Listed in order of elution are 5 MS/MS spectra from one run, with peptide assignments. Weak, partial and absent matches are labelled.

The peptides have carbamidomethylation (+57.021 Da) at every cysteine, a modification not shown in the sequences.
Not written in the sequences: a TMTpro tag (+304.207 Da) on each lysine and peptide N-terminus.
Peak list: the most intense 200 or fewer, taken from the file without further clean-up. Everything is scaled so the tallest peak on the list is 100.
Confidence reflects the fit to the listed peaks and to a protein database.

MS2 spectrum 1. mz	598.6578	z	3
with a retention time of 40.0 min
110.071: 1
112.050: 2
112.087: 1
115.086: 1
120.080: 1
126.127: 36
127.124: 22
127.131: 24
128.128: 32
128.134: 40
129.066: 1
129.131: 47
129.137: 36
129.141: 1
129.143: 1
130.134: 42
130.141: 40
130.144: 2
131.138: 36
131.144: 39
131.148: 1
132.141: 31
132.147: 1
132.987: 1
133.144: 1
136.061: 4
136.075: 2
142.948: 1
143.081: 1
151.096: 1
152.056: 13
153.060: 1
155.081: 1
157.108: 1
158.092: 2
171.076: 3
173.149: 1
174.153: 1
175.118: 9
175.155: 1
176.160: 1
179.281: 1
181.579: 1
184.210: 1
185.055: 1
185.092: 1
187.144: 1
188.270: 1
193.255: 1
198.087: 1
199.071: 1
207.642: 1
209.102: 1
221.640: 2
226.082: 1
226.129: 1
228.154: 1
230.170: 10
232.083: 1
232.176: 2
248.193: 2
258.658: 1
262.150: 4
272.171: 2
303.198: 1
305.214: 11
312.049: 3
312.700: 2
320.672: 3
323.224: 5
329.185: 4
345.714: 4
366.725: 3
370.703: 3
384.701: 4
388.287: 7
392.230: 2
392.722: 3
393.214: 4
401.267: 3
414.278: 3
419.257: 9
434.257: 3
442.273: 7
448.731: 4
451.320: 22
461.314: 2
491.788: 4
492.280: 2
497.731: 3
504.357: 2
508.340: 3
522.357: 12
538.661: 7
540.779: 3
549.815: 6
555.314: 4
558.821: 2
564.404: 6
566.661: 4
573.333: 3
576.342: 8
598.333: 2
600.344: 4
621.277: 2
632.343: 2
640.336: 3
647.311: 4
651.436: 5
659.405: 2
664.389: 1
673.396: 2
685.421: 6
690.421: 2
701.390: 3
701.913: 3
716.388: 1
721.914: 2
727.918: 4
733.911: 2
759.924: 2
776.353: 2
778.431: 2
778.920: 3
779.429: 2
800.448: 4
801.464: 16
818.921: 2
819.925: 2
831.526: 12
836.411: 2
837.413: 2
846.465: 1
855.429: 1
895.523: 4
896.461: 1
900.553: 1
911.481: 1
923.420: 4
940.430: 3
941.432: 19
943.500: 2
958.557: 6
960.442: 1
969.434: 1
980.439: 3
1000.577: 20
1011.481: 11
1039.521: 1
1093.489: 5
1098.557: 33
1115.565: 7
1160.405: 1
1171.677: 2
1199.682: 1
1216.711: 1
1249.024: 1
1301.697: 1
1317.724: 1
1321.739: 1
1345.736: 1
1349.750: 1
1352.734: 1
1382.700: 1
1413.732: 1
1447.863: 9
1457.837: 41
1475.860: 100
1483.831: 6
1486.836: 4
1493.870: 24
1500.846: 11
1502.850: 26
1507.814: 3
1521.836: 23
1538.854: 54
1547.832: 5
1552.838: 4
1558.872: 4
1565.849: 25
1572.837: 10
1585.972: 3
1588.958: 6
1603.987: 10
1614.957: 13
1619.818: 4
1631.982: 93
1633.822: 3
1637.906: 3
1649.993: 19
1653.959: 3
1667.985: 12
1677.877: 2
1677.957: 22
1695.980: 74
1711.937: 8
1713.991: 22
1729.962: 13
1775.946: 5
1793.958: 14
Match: RDRS[Phospho]PM[Oxidation]SLK - 0.90
Interpreted peaks:
- immonium R-17, 112.087
- tag reporter, 126.127
- tag reporter, 127.124
- tag reporter, 127.131
- tag reporter, 128.128
- tag reporter, 128.134
- tag reporter, 129.131
- tag reporter, 129.137
- tag reporter, 129.141
- tag reporter, 129.143
- tag reporter, 130.134
- tag reporter, 130.141
- tag reporter, 130.144
- tag reporter, 131.138
- tag reporter, 131.144
- tag reporter, 131.148
- tag reporter, 132.141
- tag reporter, 132.147
- tag reporter, 133.144
- cleaved tag, 305.214
- b3^2, 366.725
- y1, 451.320
- b1, 461.314
- y2, 564.404
- b2, 576.342
- y3, 651.436
- b4-98, 801.464
- y5-64, 831.526
- y5, 895.523
- parent, 1793.958

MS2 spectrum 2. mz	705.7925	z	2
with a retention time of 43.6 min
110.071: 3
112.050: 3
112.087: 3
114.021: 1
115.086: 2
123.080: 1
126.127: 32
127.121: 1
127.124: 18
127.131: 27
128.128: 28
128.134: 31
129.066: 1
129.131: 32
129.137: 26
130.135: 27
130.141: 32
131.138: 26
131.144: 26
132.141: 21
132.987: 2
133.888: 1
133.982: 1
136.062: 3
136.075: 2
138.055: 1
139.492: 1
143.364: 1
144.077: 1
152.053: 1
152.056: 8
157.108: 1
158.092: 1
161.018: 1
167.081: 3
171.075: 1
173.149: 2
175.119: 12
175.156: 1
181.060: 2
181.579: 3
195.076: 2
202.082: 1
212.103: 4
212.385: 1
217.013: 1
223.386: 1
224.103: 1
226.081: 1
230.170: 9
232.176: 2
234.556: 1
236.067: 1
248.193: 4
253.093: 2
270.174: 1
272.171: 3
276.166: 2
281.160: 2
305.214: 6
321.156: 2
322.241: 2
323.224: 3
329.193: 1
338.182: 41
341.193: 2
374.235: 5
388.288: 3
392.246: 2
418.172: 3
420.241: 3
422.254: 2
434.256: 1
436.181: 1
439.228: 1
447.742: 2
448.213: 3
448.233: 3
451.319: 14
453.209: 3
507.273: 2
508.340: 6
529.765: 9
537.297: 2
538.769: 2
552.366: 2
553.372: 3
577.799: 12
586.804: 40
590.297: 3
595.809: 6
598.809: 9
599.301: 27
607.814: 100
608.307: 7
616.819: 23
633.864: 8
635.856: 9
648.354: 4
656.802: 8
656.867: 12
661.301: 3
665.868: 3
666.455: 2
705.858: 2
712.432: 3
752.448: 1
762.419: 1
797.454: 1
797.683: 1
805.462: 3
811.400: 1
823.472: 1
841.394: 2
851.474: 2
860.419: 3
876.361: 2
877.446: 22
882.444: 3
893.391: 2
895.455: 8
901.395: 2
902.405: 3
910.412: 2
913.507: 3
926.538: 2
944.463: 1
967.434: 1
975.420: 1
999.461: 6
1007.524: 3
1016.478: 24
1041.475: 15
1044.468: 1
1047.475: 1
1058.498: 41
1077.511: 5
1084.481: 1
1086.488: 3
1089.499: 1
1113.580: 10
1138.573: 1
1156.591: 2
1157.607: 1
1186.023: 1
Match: S[Phospho]YS[Phospho]RDYR - 0.80; SY[Phospho]S[Phospho]RDYR - 0.05
The site of the modification is ambiguous.
Interpreted peaks (first sequence):
- immonium R-17, 112.087
- tag reporter, 126.127
- tag reporter, 127.121
- tag reporter, 127.124
- tag reporter, 127.131
- tag reporter, 128.128
- tag reporter, 128.134
- tag reporter, 129.131
- tag reporter, 129.137
- tag reporter, 130.135
- tag reporter, 130.141
- tag reporter, 131.138
- tag reporter, 131.144
- tag reporter, 132.141
- immonium Y, 136.075
- y1-18, 157.108
- y1-17, 158.092
- y1, 175.119
- cleaved tag, 305.214
- y2-17, 321.156
- y2, 338.182
- y3-17, 436.181
- y3, 453.209
- b2-98, 537.297
- parent-98^2, 656.802
- y6-98, 841.394
- b5-98, 975.420

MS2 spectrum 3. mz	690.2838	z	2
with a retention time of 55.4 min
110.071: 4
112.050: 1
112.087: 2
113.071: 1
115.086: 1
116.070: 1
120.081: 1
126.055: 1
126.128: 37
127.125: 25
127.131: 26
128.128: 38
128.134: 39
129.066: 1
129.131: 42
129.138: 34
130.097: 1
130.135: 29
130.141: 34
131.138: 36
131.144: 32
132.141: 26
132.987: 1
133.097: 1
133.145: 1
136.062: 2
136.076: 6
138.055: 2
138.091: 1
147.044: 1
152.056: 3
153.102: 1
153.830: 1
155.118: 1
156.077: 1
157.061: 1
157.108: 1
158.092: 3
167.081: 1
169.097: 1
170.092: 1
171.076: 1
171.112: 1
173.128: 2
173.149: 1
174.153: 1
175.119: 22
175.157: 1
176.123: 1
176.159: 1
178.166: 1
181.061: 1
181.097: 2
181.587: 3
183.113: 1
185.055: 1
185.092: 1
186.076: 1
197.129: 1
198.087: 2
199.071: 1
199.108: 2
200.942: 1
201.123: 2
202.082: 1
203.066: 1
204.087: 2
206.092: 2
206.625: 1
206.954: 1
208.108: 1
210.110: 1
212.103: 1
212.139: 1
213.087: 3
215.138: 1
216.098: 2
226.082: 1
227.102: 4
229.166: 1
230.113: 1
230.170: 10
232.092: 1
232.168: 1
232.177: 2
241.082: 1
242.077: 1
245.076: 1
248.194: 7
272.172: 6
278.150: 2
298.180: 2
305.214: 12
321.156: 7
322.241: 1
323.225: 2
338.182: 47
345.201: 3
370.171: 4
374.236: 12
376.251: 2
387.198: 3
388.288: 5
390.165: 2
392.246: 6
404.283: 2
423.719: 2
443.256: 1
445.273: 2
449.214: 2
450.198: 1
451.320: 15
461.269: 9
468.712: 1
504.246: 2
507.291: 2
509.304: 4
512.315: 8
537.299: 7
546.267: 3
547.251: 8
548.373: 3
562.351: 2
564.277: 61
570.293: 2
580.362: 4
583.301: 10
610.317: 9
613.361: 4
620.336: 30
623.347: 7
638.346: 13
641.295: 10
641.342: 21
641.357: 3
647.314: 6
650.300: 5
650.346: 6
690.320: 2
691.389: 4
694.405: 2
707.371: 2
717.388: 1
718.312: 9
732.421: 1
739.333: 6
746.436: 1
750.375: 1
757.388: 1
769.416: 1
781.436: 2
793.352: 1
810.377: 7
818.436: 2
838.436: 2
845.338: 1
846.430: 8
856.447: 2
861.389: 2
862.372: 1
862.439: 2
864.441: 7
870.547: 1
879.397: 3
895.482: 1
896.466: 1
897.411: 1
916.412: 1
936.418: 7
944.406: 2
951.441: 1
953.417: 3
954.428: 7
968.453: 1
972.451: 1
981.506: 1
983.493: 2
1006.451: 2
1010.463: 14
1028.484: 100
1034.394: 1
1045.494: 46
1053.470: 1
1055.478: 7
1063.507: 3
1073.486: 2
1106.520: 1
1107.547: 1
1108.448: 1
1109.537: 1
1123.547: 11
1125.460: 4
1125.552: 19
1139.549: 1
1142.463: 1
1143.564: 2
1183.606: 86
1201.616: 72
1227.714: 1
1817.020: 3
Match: S[Phospho]YT[Phospho]PEYR - 0.99
Interpreted peaks:
- immonium R-17, 112.087
- tag reporter, 126.128
- tag reporter, 127.125
- tag reporter, 127.131
- tag reporter, 128.128
- tag reporter, 128.134
- tag reporter, 129.131
- tag reporter, 129.138
- tag reporter, 130.135
- tag reporter, 130.141
- tag reporter, 131.138
- tag reporter, 131.144
- tag reporter, 132.141
- tag reporter, 133.145
- immonium Y, 136.076
- y1-18, 157.108
- y1-17, 158.092
- y1, 175.119
- y1 13C, 176.123
- cleaved tag, 305.214
- y2-17, 321.156
- y2, 338.182
- internal PEY, 390.165
- y3-18, 449.214
- y3-17, 450.198
- b2-98, 537.299
- y4-18, 546.267
- y4-17, 547.251
- y4, 564.277
- parent-98^2, 641.295
- y5-98, 647.314
- b3-98, 718.312
- y6-98, 810.377
- b5-98, 944.406

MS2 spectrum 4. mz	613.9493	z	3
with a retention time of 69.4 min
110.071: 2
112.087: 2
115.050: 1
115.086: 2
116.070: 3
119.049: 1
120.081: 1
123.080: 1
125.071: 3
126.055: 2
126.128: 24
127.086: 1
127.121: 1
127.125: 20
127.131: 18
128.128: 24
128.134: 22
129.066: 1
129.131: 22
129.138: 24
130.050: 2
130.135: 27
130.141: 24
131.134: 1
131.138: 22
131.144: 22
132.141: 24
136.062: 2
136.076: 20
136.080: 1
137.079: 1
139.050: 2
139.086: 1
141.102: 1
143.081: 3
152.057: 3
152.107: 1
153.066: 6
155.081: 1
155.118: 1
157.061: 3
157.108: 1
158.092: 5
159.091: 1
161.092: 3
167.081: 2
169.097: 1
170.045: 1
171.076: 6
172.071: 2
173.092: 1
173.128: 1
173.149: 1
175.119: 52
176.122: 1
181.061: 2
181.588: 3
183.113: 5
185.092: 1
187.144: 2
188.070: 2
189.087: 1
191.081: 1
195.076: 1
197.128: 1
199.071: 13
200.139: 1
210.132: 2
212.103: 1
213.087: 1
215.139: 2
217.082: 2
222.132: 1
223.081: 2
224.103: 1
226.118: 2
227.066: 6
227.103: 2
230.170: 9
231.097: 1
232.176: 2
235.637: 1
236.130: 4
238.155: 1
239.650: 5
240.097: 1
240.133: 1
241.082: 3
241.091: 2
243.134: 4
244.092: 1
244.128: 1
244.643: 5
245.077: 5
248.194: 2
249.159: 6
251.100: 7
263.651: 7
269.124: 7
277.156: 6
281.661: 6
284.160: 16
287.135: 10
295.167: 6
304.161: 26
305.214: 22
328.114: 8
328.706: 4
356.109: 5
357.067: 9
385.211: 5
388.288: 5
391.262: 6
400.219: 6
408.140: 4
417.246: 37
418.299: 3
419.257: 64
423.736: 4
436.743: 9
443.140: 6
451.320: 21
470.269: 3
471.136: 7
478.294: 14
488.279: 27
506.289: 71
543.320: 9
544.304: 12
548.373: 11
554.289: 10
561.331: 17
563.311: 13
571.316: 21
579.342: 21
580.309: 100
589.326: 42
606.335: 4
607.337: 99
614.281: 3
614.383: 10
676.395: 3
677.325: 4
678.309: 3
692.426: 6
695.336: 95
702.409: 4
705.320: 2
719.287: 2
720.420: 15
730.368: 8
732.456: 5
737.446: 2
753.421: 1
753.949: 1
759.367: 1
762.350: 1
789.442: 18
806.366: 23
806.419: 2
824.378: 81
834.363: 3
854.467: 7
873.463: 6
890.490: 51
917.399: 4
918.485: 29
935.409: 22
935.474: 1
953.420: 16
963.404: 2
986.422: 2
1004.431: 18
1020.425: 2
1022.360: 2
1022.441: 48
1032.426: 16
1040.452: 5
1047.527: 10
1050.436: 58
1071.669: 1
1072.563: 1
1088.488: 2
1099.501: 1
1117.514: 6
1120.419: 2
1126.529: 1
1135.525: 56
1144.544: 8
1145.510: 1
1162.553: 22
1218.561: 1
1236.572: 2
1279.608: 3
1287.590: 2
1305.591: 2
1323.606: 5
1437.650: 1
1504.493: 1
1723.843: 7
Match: NSTLS[Phospho]EEDYIER - 0.99
Interpreted peaks:
- immonium R-17, 112.087
- tag reporter, 126.128
- tag reporter, 127.121
- tag reporter, 127.125
- tag reporter, 127.131
- tag reporter, 128.128
- tag reporter, 128.134
- tag reporter, 129.131
- tag reporter, 129.138
- tag reporter, 130.135
- tag reporter, 130.141
- tag reporter, 131.134
- tag reporter, 131.138
- tag reporter, 131.144
- tag reporter, 132.141
- immonium Y, 136.076
- immonium Y 13C, 137.079
- y1-18, 157.108
- y1-17, 158.092
- internal ST-28, 161.092
- internal ST-18, 171.076
- y1, 175.119
- y1 13C, 176.122
- internal TL-28, 187.144
- internal ST, 189.087
- internal TL-18, 197.128
- internal TL, 215.139
- internal ED-28, 217.082
- internal ED-18, 227.066
- internal IE, 243.134
- internal ED, 245.077
- internal YI-28, 249.159
- internal YI, 277.156
- y2-17, 287.135
- y2, 304.161
- cleaved tag, 305.214
- a1, 391.262
- y3-17, 400.219
- internal EDY, 408.140
- y3, 417.246
- b1, 419.257
- a2, 478.294
- b2-18, 488.279
- b2, 506.289
- a3, 579.342
- y4, 580.309
- b3-18, 589.326
- b3, 607.337
- y5-18, 677.325
- y5-17, 678.309
- a4, 692.426
- y5, 695.336
- b4-18, 702.409
- b4, 720.420
- b5-98, 789.442
- y6-18, 806.366
- y6, 824.378
- b6-98, 918.485
- y7-18, 935.409
- y7, 953.420
- y8-98, 1022.441
- b7-98, 1047.527
- a7, 1117.514
- y8, 1120.419
- y9-98, 1135.525
- b7, 1145.510
- b8-98, 1162.553
- y10-98, 1236.572
- y11-98, 1323.606

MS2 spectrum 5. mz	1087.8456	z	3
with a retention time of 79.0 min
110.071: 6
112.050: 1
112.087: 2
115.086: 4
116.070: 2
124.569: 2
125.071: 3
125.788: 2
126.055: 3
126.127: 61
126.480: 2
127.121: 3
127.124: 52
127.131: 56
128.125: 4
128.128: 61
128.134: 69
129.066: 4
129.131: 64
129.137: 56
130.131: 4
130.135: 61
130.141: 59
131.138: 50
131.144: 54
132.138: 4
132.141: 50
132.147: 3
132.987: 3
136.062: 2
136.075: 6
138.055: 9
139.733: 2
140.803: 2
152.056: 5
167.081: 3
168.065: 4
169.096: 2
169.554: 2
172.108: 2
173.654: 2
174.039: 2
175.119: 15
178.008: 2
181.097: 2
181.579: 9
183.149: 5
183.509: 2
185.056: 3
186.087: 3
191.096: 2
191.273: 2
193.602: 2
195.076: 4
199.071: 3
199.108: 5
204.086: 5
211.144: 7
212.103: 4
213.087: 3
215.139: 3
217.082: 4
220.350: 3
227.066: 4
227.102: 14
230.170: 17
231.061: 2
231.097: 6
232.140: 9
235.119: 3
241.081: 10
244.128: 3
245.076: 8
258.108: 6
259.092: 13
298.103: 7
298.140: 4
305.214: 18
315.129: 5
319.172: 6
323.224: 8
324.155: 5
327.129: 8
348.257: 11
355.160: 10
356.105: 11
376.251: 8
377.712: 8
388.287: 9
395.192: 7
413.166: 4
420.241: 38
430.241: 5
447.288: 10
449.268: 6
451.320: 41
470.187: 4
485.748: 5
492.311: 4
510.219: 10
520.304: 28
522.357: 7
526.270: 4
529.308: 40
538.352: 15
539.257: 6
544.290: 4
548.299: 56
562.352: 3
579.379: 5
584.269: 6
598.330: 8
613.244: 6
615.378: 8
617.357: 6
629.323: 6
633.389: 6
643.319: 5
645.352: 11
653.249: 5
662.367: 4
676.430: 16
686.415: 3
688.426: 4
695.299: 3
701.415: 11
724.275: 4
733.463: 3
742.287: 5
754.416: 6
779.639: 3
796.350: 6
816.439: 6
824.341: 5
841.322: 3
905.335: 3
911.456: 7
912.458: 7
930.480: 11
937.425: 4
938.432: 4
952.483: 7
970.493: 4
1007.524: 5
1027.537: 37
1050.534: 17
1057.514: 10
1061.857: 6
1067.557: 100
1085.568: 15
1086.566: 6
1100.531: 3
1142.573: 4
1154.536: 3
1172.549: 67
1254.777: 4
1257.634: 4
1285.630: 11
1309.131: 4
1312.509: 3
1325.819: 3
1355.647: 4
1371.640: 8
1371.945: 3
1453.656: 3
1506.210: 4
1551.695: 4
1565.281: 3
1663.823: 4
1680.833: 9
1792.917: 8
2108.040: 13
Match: DQPPEADGQELPLEASDPESRS[Phospho]PLSGR - 0.85; another sequence or form - 0.15
Interpreted peaks:
- immonium R-17, 112.087
- tag reporter, 126.127
- tag reporter, 127.121
- tag reporter, 127.124
- tag reporter, 127.131
- tag reporter, 128.125
- tag reporter, 128.128
- tag reporter, 128.134
- tag reporter, 129.131
- tag reporter, 129.137
- tag reporter, 130.131
- tag reporter, 130.135
- tag reporter, 130.141
- tag reporter, 131.138
- tag reporter, 131.144
- tag reporter, 132.138
- tag reporter, 132.141
- tag reporter, 132.147
- y1, 175.119
- y2, 232.140
- internal PEA, 298.140
- cleaved tag, 305.214
- internal GQE, 315.129
- y3, 319.172
- internal PPE, 324.155
- internal PPEA, 395.192
- internal PEAD, 413.166
- b1, 420.241
- internal PEADG, 470.187
- internal PPEAD, 510.219
- a2, 520.304
- y5, 529.308
- b2, 548.299
- y6-98, 598.330
- a3, 617.357
- b3, 645.352
- b7, 1057.514
- y10-98, 1067.557
- b10, 1371.640
- y17-98, 1792.917

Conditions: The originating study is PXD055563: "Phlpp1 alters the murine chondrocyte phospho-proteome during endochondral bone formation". Organism(s): Mus musculus. Sample conditions: material: chondrocytes; extract: phosphopeptide enriched (Fe-NTA); fraction: 12. The digestion used trypsin. Which instrument? Orbitrap Fusion Lumos.